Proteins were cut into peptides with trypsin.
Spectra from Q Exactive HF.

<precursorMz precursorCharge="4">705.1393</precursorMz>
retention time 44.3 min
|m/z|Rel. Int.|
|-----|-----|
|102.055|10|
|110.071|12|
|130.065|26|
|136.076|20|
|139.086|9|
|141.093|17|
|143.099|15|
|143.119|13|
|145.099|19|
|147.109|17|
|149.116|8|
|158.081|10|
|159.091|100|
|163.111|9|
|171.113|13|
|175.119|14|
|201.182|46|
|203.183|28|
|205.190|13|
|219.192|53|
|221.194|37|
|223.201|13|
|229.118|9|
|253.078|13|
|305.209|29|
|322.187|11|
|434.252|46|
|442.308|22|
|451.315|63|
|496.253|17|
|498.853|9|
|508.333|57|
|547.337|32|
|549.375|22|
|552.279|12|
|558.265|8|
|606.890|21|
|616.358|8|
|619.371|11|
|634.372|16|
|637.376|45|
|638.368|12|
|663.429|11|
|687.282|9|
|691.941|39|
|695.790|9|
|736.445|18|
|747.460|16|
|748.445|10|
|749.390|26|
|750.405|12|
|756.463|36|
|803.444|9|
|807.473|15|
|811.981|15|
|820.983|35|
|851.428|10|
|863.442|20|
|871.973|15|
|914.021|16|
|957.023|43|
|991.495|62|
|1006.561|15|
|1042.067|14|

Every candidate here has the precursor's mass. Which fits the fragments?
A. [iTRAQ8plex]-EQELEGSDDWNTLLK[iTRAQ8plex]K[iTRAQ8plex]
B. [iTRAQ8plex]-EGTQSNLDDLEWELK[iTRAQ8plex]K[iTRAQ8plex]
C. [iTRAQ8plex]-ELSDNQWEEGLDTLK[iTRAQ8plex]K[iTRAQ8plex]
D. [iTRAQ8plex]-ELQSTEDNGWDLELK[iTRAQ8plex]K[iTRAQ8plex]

C = [iTRAQ8plex]-ELSDNQWEEGLDTLK[iTRAQ8plex]K[iTRAQ8plex]. Count of matched b and y ions: 4 for A, 4 for B, 16 for C and 5 for D.

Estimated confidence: high
Assigned peaks:
ion	m/z
y1	451.315
y2 2+	442.308
y3 2+	498.853
y4 2+	549.375
y5 2+	606.890
y6 2+	663.429
y7 2+	691.941
y8 2+	756.463
y9 2+	820.983
y10 2+	914.021
b1	434.252
b2	547.337
b3	634.372
b4	749.390
b5	863.442
b6	991.495
y8-H2O 2+	747.460
y9-H2O 2+	811.981
b3-H2O	616.358
int GL	171.113
int LD	229.118
imm E	102.055
imm W	159.091
intact tag	305.209